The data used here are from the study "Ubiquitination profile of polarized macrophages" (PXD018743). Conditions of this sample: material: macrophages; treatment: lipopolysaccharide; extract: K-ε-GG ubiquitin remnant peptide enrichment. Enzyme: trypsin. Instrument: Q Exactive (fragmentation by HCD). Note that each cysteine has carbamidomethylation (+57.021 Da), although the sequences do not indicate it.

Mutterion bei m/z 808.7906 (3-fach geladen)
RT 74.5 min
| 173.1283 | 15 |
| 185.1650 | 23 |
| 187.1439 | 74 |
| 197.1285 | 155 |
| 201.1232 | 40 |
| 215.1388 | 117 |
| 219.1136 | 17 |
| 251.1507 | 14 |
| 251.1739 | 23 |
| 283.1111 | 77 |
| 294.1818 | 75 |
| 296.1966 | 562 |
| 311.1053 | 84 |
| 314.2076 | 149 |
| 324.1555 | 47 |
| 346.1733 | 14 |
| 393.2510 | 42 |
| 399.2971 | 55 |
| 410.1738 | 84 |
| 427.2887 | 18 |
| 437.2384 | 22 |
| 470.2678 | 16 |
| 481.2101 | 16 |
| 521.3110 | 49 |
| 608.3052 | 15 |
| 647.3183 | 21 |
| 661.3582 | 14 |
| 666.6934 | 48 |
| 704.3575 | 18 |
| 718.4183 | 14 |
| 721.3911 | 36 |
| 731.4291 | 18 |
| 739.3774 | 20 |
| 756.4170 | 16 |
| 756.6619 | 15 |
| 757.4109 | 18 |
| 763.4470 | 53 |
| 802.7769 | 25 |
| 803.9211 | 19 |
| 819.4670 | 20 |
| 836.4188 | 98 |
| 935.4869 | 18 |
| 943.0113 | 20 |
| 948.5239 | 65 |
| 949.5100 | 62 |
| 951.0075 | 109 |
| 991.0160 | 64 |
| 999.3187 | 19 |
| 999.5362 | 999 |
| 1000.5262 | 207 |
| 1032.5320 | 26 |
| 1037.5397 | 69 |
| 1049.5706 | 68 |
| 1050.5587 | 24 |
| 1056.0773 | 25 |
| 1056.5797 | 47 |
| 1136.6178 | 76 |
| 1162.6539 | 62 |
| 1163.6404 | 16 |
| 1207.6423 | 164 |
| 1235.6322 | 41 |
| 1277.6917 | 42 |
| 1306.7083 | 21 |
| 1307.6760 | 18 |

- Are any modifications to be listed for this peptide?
  Yes, record a diglycine remnant of ubiquitin on K17.

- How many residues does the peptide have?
  21 residues long.

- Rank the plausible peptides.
  LTVLPPELGNLDLTGQK[GG]QVFK
Confidence: very strong, 98%

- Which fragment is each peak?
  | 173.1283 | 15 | int TV-CO
| 185.1650 | 23 | none
| 187.1439 | 74 | a2
| 197.1285 | 155 | y3^2
| 201.1232 | 40 | int TV
| 215.1388 | 117 | b2
| 219.1136 | 17 | none
| 251.1507 | 14 | none
| 251.1739 | 23 | none
| 283.1111 | 77 | none
| 294.1818 | 75 | y2
| 296.1966 | 562 | b3-H2O
| 311.1053 | 84 | none
| 314.2076 | 149 | b3
| 324.1555 | 47 | int PPE
| 346.1733 | 14 | none
| 393.2510 | 42 | y3
| 399.2971 | 55 | a4
| 410.1738 | 84 | none
| 427.2887 | 18 | b4
| 437.2384 | 22 | int LPPE
| 470.2678 | 16 | none
| 481.2101 | 16 | none
| 521.3110 | 49 | y4
| 608.3052 | 15 | int PPELGN
| 647.3183 | 21 | none
| 661.3582 | 14 | none
| 666.6934 | 48 | none
| 704.3575 | 18 | none
| 718.4183 | 14 | none
| 721.3911 | 36 | none
| 731.4291 | 18 | none
| 739.3774 | 20 | none
| 756.4170 | 16 | none
| 756.6619 | 15 | none
| 757.4109 | 18 | none
| 763.4470 | 53 | y5
| 802.7769 | 25 | prec-H2O^3
| 803.9211 | 19 | none
| 819.4670 | 20 | none
| 836.4188 | 98 | none
| 935.4869 | 18 | none
| 943.0113 | 20 | none
| 948.5239 | 65 | y7
| 949.5100 | 62 | none
| 951.0075 | 109 | y16^2
| 991.0160 | 64 | y17-NH3^2
| 999.3187 | 19 | none
| 999.5362 | 999 | y17^2
| 1000.5262 | 207 | none
| 1032.5320 | 26 | none
| 1037.5397 | 69 | none
| 1049.5706 | 68 | y8
| 1050.5587 | 24 | none
| 1056.0773 | 25 | y18^2
| 1056.5797 | 47 | y18^2 13C
| 1136.6178 | 76 | none
| 1162.6539 | 62 | y9
| 1163.6404 | 16 | none
| 1207.6423 | 164 | none
| 1235.6322 | 41 | none
| 1277.6917 | 42 | y10
| 1306.7083 | 21 | none
| 1307.6760 | 18 | none